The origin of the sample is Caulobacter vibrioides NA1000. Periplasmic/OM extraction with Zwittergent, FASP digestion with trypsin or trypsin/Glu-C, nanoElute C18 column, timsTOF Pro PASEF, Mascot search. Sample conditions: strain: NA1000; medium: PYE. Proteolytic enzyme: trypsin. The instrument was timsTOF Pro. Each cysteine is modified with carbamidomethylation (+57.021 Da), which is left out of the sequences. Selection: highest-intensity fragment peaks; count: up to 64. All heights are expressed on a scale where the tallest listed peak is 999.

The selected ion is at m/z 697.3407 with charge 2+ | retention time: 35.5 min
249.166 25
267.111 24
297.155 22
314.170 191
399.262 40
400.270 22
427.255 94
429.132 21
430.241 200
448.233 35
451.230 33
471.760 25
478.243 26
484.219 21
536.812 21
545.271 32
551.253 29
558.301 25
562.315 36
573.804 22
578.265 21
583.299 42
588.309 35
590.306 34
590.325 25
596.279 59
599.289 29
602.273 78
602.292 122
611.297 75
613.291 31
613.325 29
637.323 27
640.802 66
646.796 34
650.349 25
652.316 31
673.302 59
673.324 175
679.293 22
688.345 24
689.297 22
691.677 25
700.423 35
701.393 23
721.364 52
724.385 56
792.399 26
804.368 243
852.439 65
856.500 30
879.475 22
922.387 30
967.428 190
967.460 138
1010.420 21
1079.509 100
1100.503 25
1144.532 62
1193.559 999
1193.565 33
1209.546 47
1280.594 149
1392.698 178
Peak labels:
| m/z | ion |
|---|---|
| 430.241 | y4 |
| 545.271 | y5 +D |
| 602.292 | y6 +G |
| 673.324 | y7 +A |
| 804.368 | y8 +M |
| 967.428 | y9 +Y |
| 484.219 | y9²⁺ |
| 1209.546 | y11 +EL |
| 314.170 | b3 +AIE |
| 427.255 | b4 +L |
| 590.325 | b5 +Y |
| 721.364 | b6 +M |
| 792.399 | b7 +A |
| 596.279 | y11-H2O²⁺ |
| 399.262 | a4 |
| 688.345 | p-H2O²⁺ |
Assignment: AIELYMAGDPASR, probability 0.95
Modified residues: none
Calculated monoisotopic mass: 1392.6708 Da
Precursor mass error: -2.8 ppm
Backbone bonds with an ion: 8 of 12
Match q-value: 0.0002
Source protein: L,D-transpeptidase LdtD (ldtD, A0A0H3C6Z6)
Location: 90-102
Likely interfering peptide: LSPEDQLYCLR (2+), giving y3 448.233, y4 611.297, y5 724.385, y6 852.439, y9 1193.565, y10 1280.594